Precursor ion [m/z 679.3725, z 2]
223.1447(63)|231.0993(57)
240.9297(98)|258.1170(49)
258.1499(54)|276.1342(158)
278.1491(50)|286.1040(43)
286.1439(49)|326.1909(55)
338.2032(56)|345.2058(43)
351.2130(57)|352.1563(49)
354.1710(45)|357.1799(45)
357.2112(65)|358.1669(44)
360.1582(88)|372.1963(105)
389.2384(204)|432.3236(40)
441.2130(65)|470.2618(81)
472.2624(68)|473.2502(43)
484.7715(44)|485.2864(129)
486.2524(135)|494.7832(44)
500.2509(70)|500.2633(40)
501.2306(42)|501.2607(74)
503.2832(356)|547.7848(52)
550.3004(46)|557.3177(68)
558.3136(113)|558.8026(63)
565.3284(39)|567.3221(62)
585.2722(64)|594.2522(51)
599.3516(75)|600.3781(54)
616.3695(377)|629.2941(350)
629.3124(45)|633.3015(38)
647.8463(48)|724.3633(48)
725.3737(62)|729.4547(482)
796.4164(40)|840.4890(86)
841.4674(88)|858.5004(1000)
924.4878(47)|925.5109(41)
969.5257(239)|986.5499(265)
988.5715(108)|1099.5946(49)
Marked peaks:
  389.2384 y3 +LEK
  503.2832 y4 +N
  616.3695 y5 +L
  729.4547 y6 +L
  858.5004 y7 +E
  986.5499 y8 +Q
  567.3221 y9++ +F
  372.1963 b3 +(-18.01)-ELF
  500.2509 b4 +Q
  629.2941 b5 +E
  258.1499 y2-H2O
  486.2524 y4-NH3
  599.3516 y5-NH3
  840.4890 y7-H2O
  841.4674 y7-NH3
  969.5257 y8-NH3
  484.7715 y8-H2O++
  558.3136 y9-H2O++
  558.8026 y9-NH3++
  724.3633 b6-H2O
  276.1342 int FQ
  357.1799 int NLE
  470.2618 int ELLN
Best match: (-18.01)-ELFQELLNLEK (0.75)
Precursor neutral mass: 1356.730 Da

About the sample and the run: The analysed material came from Homo sapiens. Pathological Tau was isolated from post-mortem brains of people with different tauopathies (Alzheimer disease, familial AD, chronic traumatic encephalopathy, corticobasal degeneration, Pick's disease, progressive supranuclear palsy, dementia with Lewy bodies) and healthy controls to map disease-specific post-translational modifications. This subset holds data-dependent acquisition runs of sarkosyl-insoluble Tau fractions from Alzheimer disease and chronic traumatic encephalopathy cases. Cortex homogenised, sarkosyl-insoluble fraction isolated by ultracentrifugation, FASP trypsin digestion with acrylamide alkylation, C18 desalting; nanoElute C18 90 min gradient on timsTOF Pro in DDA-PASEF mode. Conditions of this sample: material: cerebral cortex; clinical group: chronic traumatic encephalopathy; extract: sarkosyl-insoluble fraction. Protein digestion was performed with trypsin. Spectrometer: timsTOF Pro.